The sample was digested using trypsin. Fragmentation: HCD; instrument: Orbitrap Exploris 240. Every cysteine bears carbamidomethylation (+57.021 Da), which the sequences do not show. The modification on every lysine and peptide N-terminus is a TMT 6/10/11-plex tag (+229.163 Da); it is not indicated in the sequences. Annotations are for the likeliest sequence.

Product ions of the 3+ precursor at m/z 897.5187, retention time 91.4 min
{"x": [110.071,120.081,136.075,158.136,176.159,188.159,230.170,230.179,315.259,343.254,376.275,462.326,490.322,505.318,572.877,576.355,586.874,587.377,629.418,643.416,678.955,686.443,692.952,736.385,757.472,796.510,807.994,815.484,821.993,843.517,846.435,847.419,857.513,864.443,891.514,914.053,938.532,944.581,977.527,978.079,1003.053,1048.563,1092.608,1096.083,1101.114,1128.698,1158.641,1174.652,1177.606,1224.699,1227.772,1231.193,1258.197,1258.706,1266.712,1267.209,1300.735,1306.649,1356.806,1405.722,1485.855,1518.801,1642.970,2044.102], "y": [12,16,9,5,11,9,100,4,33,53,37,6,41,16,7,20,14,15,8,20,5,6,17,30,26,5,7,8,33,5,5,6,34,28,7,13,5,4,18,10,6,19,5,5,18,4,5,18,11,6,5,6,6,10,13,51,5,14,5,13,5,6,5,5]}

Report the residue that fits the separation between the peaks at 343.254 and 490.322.
Delta = 147.068; match: phenylalanine (F) (residue mass 147.068).

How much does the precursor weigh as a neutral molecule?
In daltons, 2689.534, from (m/z − 1.00728) × 3.

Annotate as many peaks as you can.
120.081 = immonium F | 230.170 = tag ion | 315.259 = a1 | 343.254 = b1 | 376.275 = y1 | 462.326 = a2 | 490.322 = b2 | 505.318 = y2 | 576.355 = y3 | 586.874 = b6++ | 587.377 = b3 | 643.416 = b7++ | 686.443 = b4 | 692.952 = b8++ | 736.385 = y4 | 757.472 = b9++ | 796.510 = int. PVEKL | 815.484 = b5 | 821.993 = b10++ | 846.435 = y5-H2O | 847.419 = y5-NH3 | 857.513 = b11++ | 864.443 = y5 | 891.514 = prec-H2O+++ | 914.053 = b12++ | 938.532 = y12++ | 977.527 = y6 | 978.079 = b13++ | 1003.053 = y13++ | 1048.563 = y7 | 1092.608 = y15-NH3++ | 1101.114 = y15++ | 1174.652 = y16++ | 1177.606 = y8 | 1306.649 = y9 | 1405.722 = y10 | 1518.801 = y11 | 1642.970 = b10

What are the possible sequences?
IFPVEKLVEEAIQCAEK
How sure: confident

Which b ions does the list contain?
b1, b2, b3, b4, b5, b6, b7, b8, b9, b10, b11, b12 and b13.

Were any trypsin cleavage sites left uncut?
Yes, 1; the enzyme did not cut after K6.

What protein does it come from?
Enoyl-CoA hydratase, mitochondrial (Echs1, Q8BH95), residues 212 to 228.

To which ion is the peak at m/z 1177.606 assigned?
The ion y8 gives the peak at m/z 1177.606; it corresponds to the last 8 residues (EAIQCAEK), charge 1+.